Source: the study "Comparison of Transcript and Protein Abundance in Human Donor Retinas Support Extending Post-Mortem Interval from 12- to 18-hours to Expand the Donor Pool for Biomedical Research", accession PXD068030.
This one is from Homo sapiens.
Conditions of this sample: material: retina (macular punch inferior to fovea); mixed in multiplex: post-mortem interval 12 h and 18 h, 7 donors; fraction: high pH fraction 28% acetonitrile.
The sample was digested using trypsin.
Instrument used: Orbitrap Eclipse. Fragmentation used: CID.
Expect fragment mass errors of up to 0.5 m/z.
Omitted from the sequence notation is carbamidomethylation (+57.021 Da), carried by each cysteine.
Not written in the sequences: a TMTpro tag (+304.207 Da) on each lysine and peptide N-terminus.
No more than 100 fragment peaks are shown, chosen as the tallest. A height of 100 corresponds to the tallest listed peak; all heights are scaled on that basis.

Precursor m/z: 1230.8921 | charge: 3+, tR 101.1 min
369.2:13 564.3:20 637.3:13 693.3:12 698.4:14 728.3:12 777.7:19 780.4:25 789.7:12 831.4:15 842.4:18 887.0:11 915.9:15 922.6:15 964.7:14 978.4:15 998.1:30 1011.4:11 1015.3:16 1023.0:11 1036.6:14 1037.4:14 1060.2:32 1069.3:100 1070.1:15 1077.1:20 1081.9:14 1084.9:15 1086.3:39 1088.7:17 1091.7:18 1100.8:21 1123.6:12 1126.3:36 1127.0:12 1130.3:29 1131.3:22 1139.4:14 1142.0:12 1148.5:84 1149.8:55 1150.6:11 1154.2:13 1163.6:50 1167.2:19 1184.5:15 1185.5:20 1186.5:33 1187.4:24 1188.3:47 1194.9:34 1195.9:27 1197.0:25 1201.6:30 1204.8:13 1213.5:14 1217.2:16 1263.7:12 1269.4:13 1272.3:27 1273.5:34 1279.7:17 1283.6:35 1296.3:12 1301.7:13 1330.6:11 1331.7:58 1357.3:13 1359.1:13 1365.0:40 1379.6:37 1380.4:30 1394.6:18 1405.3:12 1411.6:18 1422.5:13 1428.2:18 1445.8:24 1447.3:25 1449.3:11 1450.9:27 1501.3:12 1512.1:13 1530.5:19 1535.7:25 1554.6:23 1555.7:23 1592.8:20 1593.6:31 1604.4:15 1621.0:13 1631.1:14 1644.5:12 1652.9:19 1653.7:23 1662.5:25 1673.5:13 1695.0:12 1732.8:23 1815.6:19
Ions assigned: y3 at 369.2, y7 at 831.4, y8 at 978.4, y9 at 1091.7, y10 at 1148.5, y12 at 1394.6, y13 at 1554.6, y19^2+ at 1123.6, b5 at 842.4, b9 at 1331.7, b10 at 1445.8, b11 at 1592.8, b16^2+ at 1069.3, b19^2+ at 1272.3, b21^2+ at 1357.3, b25^2+ at 1604.4, b16-H2O^2+ at 1060.2, b26-H2O^2+ at 1652.9, y13 isotope at 1555.7
Proposed peptide: GFAFDCDDVNFTTDNLCFVGLM[+15.9949]SM[+15.9949]IDPPR
Match confidence: 90%
Modified residues: oxidation on M22 and oxidation on M24 | Monoisotopic mass: 3689.6471 Da | Bond coverage: 12 of 28 | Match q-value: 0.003 | Source protein: Sodium/potassium-transporting ATPase subunit alpha-3 (ATP1A3, P13637) | Organism: Homo sapiens | Stretches of unproven order: G1-D5, C6-V9, T12-L16, F18-V19, S23-I25, P27-R29